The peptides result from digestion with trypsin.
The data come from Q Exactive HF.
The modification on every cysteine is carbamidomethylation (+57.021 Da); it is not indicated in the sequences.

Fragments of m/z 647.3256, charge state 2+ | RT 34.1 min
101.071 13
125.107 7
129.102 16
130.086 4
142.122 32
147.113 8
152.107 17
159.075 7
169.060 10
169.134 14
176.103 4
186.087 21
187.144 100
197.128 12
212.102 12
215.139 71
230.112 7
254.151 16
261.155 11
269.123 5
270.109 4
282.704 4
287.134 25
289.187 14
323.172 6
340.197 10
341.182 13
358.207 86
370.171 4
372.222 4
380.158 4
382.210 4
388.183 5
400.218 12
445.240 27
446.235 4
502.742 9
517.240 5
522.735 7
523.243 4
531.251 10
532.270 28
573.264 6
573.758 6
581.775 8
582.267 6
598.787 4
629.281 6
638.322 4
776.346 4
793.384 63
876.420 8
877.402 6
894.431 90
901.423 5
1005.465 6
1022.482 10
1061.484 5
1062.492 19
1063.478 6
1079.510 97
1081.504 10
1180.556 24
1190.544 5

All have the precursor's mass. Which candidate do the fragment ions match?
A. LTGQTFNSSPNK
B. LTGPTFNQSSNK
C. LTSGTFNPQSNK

Option A. b and y ions that find a matching peak: 12 for A, 6 for B and 5 for C.

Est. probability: 0.99
What each peak is: 101.071 Imm-Q | 129.102 y(1)-H2O | 130.086 y(1)-NH3 | 147.113 y(1) | 159.075 internal TG | 186.087 internal GQ | 187.144 a(2) | 197.128 b(2)-H2O | 212.102 internal PN | 215.139 b(2) | 230.112 internal QT | 254.151 b(3)-H2O | 261.155 y(2) | 269.123 internal TGQ-H2O | 287.134 internal TGQ | 340.197 y(3)-H2O | 341.182 y(3)-NH3 | 358.207 y(3) | 372.222 a(4) | 382.210 b(4)-H2O | 388.183 internal TGQT | 400.218 b(4) | 445.240 y(4) | 502.742 y(9)-H2O^2 | 531.251 y(10)-H2O^2 | 532.270 y(5) | 581.775 y(11)-H2O^2 | 582.267 y(11)-NH3^2 | 638.322 p-H2O^2 | 793.384 y(7) | 876.420 y(8)-H2O | 877.402 y(8)-NH3 | 894.431 y(8) | 1005.465 y(9)-NH3 | 1022.482 y(9) | 1062.492 y(10)-NH3 | 1079.510 y(10) | 1180.556 y(11)